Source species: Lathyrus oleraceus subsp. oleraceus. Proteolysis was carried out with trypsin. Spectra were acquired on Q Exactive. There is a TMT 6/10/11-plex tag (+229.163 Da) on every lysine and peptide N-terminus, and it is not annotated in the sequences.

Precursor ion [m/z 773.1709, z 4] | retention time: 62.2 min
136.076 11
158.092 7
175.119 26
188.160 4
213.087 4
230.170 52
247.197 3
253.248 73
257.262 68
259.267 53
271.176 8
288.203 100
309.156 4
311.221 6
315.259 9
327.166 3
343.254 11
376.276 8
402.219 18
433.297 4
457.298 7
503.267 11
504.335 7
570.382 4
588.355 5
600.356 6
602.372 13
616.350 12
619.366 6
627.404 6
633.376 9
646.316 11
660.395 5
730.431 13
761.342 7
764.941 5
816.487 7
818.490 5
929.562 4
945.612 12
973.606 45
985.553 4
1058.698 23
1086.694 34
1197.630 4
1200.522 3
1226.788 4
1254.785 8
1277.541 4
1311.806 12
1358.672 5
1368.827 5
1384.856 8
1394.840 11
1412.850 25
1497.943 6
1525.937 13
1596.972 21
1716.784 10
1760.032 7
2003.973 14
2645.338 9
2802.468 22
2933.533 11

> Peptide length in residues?
Peptide length = 24 residues.

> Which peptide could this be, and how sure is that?
GDTIKLPAGTIAYLANRDDNEDLR (confidence 0.99)

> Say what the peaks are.
136.076  Imm-Y
158.092  y1-NH3+
175.119  y1+
230.170  cleaved tag
271.176  y2-NH3+
288.203  y2+
327.166  internal PAGT
402.219  b2+
503.267  b3+
588.355  a4+
616.350  b4+
646.316  y5+
761.342  y6+
945.612  a5+
973.606  b5+
1058.698  a6+
1086.694  b6+
1200.522  y10-NH3+
1226.788  a8+
1254.785  b8+
1311.806  b9+
1384.856  a10+
1394.840  b10-H2O+
1412.850  b10+
1497.943  a11+
1525.937  b11+
1596.972  b12+
1760.032  b13+
2003.973  y18+
2802.468  b22+

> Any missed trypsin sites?
Uncut after K5 and R17; total 2.

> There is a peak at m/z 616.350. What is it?
The signal at m/z 616.350 corresponds to b4+, namely the first 4 residues (GDTI), charge 1+.

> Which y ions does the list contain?
y1, y2, y5, y6 and y18.